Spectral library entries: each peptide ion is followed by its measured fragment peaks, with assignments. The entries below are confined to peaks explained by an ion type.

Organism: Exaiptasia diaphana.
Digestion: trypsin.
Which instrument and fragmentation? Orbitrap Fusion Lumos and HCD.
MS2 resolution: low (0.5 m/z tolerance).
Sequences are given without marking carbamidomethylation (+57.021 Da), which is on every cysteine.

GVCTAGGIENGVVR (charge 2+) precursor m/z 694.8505
(129.19 41.9) (a2)
(157.08 14.7) (b2)
(175.16 16.0) (y1)
(274.17 8.7) (y2)
(317.20 13.2) (b3)
(400.24 8.8) (b4-18)
(430.29 8.3) (y4)
(471.36 7.3) (b5-18)
(544.38 14.6) (y5)
(673.42 28.2) (y6)
(674.50 9.7) (y6 M+1)
(786.52 11.2) (y7)
(843.50 26.8) (y8)
(844.53 10.2) (y8 M+1)
(900.60 100.0) (y9)
(901.59 39.4) (y9 M+1)
(971.62 64.5) (y10)
(972.61 27.1) (y10 M+1)
(1072.65 41.1) (y11)
(1073.66 21.9) (y11 M+1)
(1232.67 8.4) (y12)
ID confidence: 99%

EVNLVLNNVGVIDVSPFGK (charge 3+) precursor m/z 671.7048
(120.14 100.0) (Imm-F)
(129.15 43.4) (y1-18)
(201.12 64.2) (a2)
(229.19 38.3) (b2)
(325.18 30.5) (b3-18)
(448.33 47.1) (y4)
(456.29 36.8) (b4)
(535.38 37.0) (y5)
(555.44 36.0) (b5)
(616.33 39.1) (y12(2+))
(634.41 27.4) (y6)
(749.40 35.7) (y7)
(862.45 48.9) (y8)
(1018.60 63.3) (y10)
(1019.63 36.1) (y10 M+1)
ID confidence: 99%

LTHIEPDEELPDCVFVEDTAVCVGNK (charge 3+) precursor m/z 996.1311
(120.11 26.0) (Imm-F)
(129.18 28.6) (y1-18)
(318.21 32.9) (y3)
(352.27 23.7) (b3)
(417.26 24.6) (y4)
(465.32 21.9) (b4)
(577.35 61.8) (y5)
(578.33 20.2) (y5 M+1)
(594.39 46.6) (b5)
(595.39 20.1) (b5 M+1)
(676.39 37.8) (y6)
(747.46 22.1) (y7)
(848.55 27.1) (y8)
(849.53 18.7) (y8 M+1)
(935.45 18.7) (b8)
(963.46 45.4) (y9)
(964.56 31.5) (y9 M+1)
(1064.54 63.5) (b9)
(1065.55 43.5) (b9 M+1)
(1092.60 63.9) (y10)
(1093.57 40.2) (y10 M+1)
(1177.63 100.0) (b10)
(1178.64 64.2) (b10 M+1)
(1191.61 40.9) (y11)
(1192.60 21.3) (y11 M+1)
(1338.72 27.9) (y12)
(1339.68 19.6) (y12 M+1)
ID confidence: 99%